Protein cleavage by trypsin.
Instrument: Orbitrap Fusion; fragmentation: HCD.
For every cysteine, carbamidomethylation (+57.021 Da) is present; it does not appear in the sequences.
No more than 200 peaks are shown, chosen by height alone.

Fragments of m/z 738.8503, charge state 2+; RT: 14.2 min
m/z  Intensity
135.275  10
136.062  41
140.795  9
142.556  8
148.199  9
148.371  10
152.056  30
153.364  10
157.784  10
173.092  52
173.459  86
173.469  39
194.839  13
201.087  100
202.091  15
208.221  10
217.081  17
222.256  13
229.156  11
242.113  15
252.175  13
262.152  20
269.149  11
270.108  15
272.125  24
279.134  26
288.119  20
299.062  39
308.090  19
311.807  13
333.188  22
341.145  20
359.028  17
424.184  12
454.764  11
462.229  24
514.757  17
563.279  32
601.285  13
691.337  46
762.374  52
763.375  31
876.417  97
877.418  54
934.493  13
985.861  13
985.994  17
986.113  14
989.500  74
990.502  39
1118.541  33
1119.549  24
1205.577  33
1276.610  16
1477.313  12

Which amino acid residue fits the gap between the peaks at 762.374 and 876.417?
The spacing of 114.043 matches asparagine (N), whose residue mass is 114.043.

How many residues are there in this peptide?
14 amino acid residues.

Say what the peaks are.
262.152 → y2 +SR
333.188 → y3 +A
462.229 → y4 +E
563.279 → y5 +T
691.337 → y6 +Q
762.374 → y7 +A
876.417 → y8 +N
989.500 → y9 +L
1118.541 → y10 +E
1205.577 → y11 +S
1276.610 → y12 +A
201.087 → b2 +AE
272.125 → b3 +A
601.285 → b6 +SEL
341.145 → b4-H2O
173.092 → a2
217.081 → internal SE
270.108 → internal EAS-H2O
288.119 → internal EAS
202.091 → b2 isotope
763.375 → y7 isotope
877.418 → y8 isotope
990.502 → y9 isotope
1119.549 → y10 isotope

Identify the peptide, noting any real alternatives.
- AEASELNAQTEASR: 99%

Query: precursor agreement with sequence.
The m/z should be 738.8499 in theory, so the error is +0.6 ppm.